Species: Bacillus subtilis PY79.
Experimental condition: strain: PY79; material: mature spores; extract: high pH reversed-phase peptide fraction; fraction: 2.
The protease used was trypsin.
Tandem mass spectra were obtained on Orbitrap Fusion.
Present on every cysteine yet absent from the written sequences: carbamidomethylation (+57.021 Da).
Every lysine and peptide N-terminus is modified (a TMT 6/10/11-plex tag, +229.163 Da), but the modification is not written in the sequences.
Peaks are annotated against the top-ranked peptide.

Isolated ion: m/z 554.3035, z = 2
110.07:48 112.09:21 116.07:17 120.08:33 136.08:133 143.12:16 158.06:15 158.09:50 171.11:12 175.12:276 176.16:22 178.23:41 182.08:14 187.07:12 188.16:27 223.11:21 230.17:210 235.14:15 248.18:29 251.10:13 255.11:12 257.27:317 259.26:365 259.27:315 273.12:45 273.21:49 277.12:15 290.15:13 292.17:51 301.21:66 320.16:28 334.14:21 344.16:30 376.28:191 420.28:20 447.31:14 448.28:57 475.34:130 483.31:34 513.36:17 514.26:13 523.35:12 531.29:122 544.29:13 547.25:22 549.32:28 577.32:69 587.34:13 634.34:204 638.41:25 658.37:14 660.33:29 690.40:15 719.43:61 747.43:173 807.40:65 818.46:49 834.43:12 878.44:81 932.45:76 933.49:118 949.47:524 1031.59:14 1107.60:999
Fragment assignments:
175.12: y1 +R
290.15: y2 +D
531.29: y5 +GLA
660.33: y6 +E
807.40: y7 +F
301.21: b1 +A
448.28: b2 +F
577.32: b3 +E
634.34: b4 +G
747.43: b5 +L
818.46: b6 +A
933.49: b7 +D
158.09: y1-NH3
273.12: y2-NH3
344.16: y3-NH3
514.26: y5-NH3
273.21: a1
420.28: a2
549.32: a3
719.43: a5
1107.60: p
334.14: internal FEG
112.09: imm(R-NH3)
120.08: imm(F)
230.17: tag ion
Likeliest peptide: AFEGLADR
Reliability: almost certain
Chemical formula: C46[13C]4H79N12[15N]O15
Theoretical neutral mass: 1106.5923 Da
Mass error: +0.1 ppm
Protein: Signal recognition particle protein (ffh, P37105)
Position in protein: 2-9
Organism: Bacillus subtilis
Observed mass: 1106.592 Da
Residues the ladder does not order: none